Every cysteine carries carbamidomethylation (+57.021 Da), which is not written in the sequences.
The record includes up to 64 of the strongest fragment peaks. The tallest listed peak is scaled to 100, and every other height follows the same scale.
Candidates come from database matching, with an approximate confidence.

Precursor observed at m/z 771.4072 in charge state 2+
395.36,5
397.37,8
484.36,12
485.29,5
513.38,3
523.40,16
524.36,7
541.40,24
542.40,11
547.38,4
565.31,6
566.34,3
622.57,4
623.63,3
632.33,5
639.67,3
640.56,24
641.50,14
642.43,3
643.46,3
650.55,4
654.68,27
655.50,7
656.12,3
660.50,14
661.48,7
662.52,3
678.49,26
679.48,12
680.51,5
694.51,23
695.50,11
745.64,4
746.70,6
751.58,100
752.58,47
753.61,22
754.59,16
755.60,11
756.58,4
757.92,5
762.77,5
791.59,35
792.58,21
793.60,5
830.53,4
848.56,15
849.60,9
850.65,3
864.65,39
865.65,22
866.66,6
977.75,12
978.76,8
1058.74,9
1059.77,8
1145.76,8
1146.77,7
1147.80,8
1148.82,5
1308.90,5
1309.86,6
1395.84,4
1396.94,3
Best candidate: SFCK(+42.01)ILGPLSYSK [90%]
PTMs: acetylation on K4; Chemical formula: C71H112N16O20S; Monoisotopic mass: 1540.7960 Da; Intensity explained: 67%; Source protein: Lumican (LUM, P51884); Residues: 293-305; Taxon: Homo sapiens
Fragment ions:
751.58 → y7
752.58 → y7 isotope
864.65 → y8
791.59 → b6
654.68 → y11++
678.49 → b5
694.51 → y6
865.65 → y8 isotope
792.58 → b6 isotope
848.56 → b7
660.50 → b5-H2O
977.75 → y9
679.48 → b5 isotope
484.36 → y4
695.50 → y6 isotope
849.60 → b7 isotope
1058.74 → b9
397.37 → y3
1145.76 → b10
1147.80 → y10
978.76 → y9 isotope
1146.77 → b10 isotope
565.31 → b4
1148.82 → y10 isotope
1308.90 → b11
395.36 → b3
650.55 → a5
547.38 → b4-H2O
1395.84 → b12
830.53 → b7-H2O
1396.94 → b12 isotope
566.34 → b4 isotope

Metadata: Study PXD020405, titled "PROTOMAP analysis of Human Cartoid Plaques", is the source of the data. Taxonomy: Homo sapiens. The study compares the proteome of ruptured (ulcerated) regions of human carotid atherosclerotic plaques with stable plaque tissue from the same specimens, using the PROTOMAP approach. Sample conditions: material: carotid atherosclerotic plaque tissue; clinical group: carotid atherosclerosis; method: SDS-PAGE in-gel tryptic digest, label-free LC-MS/MS; fraction: gel band 9. Proteolysis: trypsin. The technique used to fragment the peptides was CID. Fragment tolerance: 0.5 m/z.